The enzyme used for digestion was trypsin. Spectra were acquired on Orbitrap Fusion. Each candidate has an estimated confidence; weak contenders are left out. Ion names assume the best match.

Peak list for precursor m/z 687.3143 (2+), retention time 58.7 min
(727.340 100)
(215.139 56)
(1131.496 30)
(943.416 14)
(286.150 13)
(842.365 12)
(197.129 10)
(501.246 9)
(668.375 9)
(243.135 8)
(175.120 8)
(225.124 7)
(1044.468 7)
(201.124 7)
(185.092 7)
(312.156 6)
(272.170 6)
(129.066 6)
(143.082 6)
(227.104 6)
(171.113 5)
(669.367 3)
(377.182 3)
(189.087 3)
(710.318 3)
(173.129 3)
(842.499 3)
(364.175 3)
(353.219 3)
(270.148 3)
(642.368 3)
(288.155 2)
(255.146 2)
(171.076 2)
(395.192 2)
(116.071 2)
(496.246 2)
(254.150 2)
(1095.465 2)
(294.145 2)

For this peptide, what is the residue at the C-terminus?
Arginine, i.e. R.

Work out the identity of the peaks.
y1 at 175.120; y3 at 501.246; y5 at 727.340; y5 2+ at 364.175; y6 at 842.365; y7 at 943.416; y8 at 1044.468; y9 at 1131.496; b2 at 243.135; y5-NH3 at 710.318; b2-H2O at 225.124; b3-H2O at 312.156; a2 at 215.139; int ST-H2O at 171.076; int IS-CO at 173.129; int ST at 189.087; int IS at 201.124; int PE at 227.104

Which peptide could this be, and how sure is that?
EISTTDPEYYR
Confidence: almost certain